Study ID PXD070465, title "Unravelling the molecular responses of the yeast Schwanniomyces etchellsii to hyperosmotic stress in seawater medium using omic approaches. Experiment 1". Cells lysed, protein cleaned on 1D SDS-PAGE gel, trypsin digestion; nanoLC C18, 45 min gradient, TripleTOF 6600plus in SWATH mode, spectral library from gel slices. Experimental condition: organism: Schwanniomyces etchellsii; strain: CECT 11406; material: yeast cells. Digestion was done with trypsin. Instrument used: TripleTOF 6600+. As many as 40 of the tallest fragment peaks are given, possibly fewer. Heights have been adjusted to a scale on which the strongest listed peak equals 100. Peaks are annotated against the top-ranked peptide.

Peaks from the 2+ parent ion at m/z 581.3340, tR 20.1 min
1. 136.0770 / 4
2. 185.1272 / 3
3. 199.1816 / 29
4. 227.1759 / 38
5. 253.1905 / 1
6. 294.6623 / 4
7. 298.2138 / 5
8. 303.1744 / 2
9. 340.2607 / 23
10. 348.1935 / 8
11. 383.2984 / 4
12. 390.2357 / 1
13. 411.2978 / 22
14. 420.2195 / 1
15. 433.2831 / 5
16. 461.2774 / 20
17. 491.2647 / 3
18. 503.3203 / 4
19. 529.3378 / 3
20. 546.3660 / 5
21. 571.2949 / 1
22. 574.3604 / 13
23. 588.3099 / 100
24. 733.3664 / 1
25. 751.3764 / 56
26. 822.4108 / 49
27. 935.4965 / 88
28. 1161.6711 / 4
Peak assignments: y6 at 588.3099; y9 at 935.4965; y7 at 751.3764; y8 at 822.4108; b2 at 227.1759; a2 at 199.1816; b3 at 340.2607; b4 at 411.2978; internal ILAY at 461.2774; b5 at 574.3604; internal LAY at 348.1935; internal ILA at 298.2138; a5 at 546.3660; imm. Y at 136.0770; y6^2 at 294.6623; precursor at 1161.6711; internal LA at 185.1272; y5 at 491.2647; y4 at 420.2195; y7-18 at 733.3664
Candidate peptides:
#1 LILAYPASTGR (0.99)
PTMs: none; Elemental formula: C53H88N14O15; Mass error: -1.6 ppm; Bond coverage: 6 of 10